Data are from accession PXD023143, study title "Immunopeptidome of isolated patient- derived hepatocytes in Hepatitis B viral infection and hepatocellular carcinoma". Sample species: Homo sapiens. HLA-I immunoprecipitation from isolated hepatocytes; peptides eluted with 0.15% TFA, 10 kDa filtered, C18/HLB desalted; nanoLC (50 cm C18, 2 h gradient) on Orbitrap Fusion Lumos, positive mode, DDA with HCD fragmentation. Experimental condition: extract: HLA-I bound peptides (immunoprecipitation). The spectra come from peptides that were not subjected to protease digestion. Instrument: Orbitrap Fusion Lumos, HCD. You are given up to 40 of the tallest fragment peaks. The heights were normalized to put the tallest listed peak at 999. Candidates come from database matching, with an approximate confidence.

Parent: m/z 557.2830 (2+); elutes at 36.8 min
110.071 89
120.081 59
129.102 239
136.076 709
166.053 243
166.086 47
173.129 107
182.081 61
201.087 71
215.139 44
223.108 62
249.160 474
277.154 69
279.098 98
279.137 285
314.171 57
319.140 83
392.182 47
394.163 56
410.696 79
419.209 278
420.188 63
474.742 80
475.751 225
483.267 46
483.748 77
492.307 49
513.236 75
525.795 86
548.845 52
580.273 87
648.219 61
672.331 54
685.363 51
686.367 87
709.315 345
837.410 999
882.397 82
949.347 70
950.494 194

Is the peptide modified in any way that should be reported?
No, none to report.

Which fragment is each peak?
{"Imm-F": 120.08, "Imm-Y": 136.08, "y_1+": 166.09, "a_2+": 249.16, "b_2+": 277.15, "y_6-NH3++": 410.70, "y_6++": 419.21, "b_7++": 474.74, "y_7++": 475.75, "y_4+": 580.27, "y_5+": 709.32, "y_6+": 837.41, "y_7+": 950.49}

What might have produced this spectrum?
  YLKEREEF - 0.99

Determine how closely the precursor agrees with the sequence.
The calculated m/z comes out at 557.2824, for an error of +1.1 ppm.

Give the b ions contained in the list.
b2 and b7.